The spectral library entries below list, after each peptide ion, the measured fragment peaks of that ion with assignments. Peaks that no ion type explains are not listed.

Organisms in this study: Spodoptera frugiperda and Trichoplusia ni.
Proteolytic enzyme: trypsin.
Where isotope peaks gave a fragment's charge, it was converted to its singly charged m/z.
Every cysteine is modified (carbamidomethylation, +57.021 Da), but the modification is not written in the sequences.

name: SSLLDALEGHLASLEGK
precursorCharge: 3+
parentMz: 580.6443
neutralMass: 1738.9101
mz: [147.08,147.11,173.13,175.07,201.12,204.13,229.12,270.15,288.15,300.16,315.17,342.20,456.26,520.78,533.30,577.32,604.33,612.84,717.42,783.44,854.46,911.51,1040.55,1339.69,1452.78]
intensity: [14,4,5,13,5,23,5,46,5,19,4,6,5,4,5,7,14,17,14,5,4,27,34,100,43]
ion: ["a2","y1","SL-CO internal","b2","SL internal","y2","LD internal","b3-H2O","b3","LDA internal","y3-H2O","LLD internal","y9++","y10++","y5","y11++","y6","y12++","y7","y15++","y8","y9","y10","y13","y14"]
Reliability: 0.99

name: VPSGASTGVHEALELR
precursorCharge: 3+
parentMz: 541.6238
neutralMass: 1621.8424
mz: [157.10,169.13,175.12,185.09,197.13,216.10,242.11,288.20,301.19,313.15,417.25,530.33,601.37,657.32,730.41,867.47,966.54,1023.56,1124.61,1193.63,1211.64,1282.67,1321.69,1339.70,1408.72,1426.73,1523.78]
intensity: [7,7,5,6,5,3,2,19,2,4,2,5,19,3,29,58,4,25,19,2,25,8,4,43,16,100,21]
ion: ["GV internal","a2","y1","PS internal","b2","SGA internal","PSG internal","y2","y5++","PSGA internal","y3","y4","y5","b8","y6","y7","y8","y9","y10","y11-H2O","y11","y12","y13-H2O","y13","y14-H2O","y14","y15"]
Reliability: 0.99

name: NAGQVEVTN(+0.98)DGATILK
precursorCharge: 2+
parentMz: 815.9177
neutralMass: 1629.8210
mz: [158.09,186.09,243.11,257.12,260.20,371.17,470.23,602.39,717.41,832.45,933.49,1032.56,1161.61,1260.66]
intensity: [20,100,19,19,12,47,13,18,16,64,99,66,86,89]
ion: ["a2","b2","b3","AGQ internal","y2","b4","b5","y6","y7","y8","y9","y10","y11","y12"]
Reliability: 0.99